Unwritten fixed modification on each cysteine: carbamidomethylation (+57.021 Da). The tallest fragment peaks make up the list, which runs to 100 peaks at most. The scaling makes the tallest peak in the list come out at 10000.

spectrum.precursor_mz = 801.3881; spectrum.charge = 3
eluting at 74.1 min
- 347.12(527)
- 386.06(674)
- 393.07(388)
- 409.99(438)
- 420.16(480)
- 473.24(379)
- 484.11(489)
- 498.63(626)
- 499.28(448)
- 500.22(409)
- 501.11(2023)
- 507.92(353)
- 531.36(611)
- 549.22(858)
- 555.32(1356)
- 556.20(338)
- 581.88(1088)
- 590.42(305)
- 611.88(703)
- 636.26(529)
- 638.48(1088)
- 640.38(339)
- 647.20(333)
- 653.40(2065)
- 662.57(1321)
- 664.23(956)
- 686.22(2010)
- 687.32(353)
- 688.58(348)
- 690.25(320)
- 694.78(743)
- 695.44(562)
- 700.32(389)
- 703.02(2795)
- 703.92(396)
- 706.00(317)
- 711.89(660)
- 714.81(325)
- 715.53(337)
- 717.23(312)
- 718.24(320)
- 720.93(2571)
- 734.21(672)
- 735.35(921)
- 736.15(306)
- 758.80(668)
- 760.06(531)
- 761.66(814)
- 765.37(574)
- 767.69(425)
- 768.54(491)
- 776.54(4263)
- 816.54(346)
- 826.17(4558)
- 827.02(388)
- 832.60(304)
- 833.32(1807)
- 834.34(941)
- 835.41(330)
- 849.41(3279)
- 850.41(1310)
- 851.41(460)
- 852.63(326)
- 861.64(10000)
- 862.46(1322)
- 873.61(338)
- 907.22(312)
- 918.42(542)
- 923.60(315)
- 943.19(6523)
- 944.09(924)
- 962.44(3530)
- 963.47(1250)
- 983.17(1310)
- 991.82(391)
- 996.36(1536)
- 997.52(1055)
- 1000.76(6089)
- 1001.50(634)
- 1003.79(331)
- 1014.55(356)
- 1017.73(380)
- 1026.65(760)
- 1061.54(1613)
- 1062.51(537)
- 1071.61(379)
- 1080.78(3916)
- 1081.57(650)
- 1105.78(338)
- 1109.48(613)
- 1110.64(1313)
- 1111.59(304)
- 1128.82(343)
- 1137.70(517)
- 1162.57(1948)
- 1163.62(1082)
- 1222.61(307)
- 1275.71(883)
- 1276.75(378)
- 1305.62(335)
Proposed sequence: QNCDYAVYLLTVLYHESWK (0.99)
Elemental formula: C111H160N26O32S; Theoretical neutral mass: 2401.1413 Da; Mass error: +0.5 ppm; Intensity explained: 67%; Cleavages seen: 15 of 18; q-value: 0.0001; Protein match: Mitochondrial ribosomal protein S35 (Mrps35, A0A0R4J0L6); Residues: 214-232; Measured neutral mass: 2401.142 Da
Fragment matches: {"y14++": 861.64, "y15++": 943.19, "y16++": 1000.76, "y13++": 826.17, "y12++": 776.54, "y17++": 1080.78, "y7": 962.44, "y6": 849.41, "b12++ or y17+++": 720.93, "b4-NH3": 501.11, "y5": 686.22, "y9": 1162.57, "b7-H2O": 833.32, "y8": 1061.54, "b8-H2O": 996.36, "b9-H2O++": 555.32, "b11-H2O++": 662.57, "y6 isotope": 850.41, "b16-H2O++": 983.17, "y7 isotope": 963.47, "y9++": 581.88, "y10++": 638.48, "y9 isotope": 1163.62, "b8-H2O isotope": 997.52, "b5-NH3": 664.23, "y10": 1275.71, "y4": 549.22, "b3-NH3": 386.06, "b6-H2O": 734.21, "b9-H2O": 1109.48, "y8 isotope": 1062.51, "y18++": 1137.70, "y3": 420.16, "y10 isotope": 1276.75, "y5 isotope": 687.32}

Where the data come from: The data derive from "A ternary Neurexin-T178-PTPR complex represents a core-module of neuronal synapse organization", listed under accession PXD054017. Species listed for the study: Mus musculus and Rattus norvegicus. The sample: material: brain membrane fraction; treatment: affinity purification with anti-NRX1-3; method: Orbitrap Elite, CID top10. The digesting enzyme was trypsin. MS2 resolution: low (0.5 m/z tolerance).